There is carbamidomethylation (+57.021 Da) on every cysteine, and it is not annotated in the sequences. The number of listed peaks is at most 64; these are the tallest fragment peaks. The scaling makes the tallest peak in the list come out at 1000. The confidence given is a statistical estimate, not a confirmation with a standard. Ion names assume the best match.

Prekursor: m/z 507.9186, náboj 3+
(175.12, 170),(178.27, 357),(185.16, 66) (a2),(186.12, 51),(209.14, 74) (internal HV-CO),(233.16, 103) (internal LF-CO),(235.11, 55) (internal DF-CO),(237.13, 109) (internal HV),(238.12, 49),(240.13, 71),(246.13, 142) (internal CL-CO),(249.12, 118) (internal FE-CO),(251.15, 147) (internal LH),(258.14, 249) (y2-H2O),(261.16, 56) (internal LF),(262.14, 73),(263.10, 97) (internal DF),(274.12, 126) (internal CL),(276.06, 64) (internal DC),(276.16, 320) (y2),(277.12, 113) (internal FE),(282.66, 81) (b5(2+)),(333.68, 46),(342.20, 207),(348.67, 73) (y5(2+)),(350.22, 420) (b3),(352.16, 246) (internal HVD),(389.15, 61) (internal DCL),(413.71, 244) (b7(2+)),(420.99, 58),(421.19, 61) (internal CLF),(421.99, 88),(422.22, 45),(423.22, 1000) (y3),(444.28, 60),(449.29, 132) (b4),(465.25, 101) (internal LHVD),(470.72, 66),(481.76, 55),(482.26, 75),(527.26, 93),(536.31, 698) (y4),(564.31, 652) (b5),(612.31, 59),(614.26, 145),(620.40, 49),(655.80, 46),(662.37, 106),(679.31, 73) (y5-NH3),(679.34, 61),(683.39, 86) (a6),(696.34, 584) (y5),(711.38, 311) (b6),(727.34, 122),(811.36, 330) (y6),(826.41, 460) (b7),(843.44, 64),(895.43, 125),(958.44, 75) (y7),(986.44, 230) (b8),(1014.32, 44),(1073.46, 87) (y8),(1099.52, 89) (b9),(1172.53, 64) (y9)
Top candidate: VLHVDFDCLFEK
Estimated confidence: firm, 99%
Modifications: only the fixed ones
Explained intensity: 77%
From protein: Serine/threonine-protein kinase MEC1 (MEC1, P38111)
Protein positions: 2239-2250
Taxon: Saccharomyces cerevisiae
Observed mass: 1520.734 Da

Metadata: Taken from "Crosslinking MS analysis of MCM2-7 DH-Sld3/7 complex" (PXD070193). This one is from Saccharomyces cerevisiae. Sample conditions: run type: fraction series; material: purified MCM2-7 double hexamer-Sld3/Sld7 protein complex; treatment: BS3 crosslinking; dose: 5 mM BS3; extract: tryptic peptides, size exclusion enriched crosslinked peptides; fraction: SEC fraction 10. The digesting enzyme was trypsin. The peptides were measured on Orbitrap Fusion Lumos.